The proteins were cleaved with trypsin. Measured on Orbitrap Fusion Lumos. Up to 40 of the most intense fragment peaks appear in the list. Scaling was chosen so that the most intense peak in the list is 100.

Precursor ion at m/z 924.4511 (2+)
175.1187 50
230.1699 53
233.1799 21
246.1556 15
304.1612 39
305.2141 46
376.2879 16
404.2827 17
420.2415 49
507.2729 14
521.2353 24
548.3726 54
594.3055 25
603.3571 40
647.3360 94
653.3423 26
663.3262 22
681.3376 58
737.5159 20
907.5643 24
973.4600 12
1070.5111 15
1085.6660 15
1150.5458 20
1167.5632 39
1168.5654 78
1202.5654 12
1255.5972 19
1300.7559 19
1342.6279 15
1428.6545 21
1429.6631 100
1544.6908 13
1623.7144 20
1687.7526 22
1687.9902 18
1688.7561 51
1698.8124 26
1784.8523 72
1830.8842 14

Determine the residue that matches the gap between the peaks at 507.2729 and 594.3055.
The observed gap, 87.0326, agrees with the residue mass of serine (S), 87.0320.

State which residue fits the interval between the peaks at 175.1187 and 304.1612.
Peak-to-peak difference 129.0425; matches glutamate (E), residue mass 129.0426.

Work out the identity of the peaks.
y1 +R = 175.1187 | y2 +E = 304.1612 | y5 +LTE = 647.3360 | y9 = 973.4600 | y10 +P = 1070.5111 | y11 +P = 1167.5632 | y14 +SSS = 1428.6545 | b1 +(+304.21)-D = 420.2415 | b2 +S = 507.2729 | b3 +S = 594.3055 | b4 +S = 681.3376 | y11-NH3 = 1150.5458 | b4-H2O = 663.3262 | a4 = 653.3423 | internal PPGPGD = 521.2353 | intact tag = 305.2141

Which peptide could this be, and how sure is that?
(+304.21)-DSSSPPGPGDLTEER
Match confidence: secure, 99%
Runners-up: none found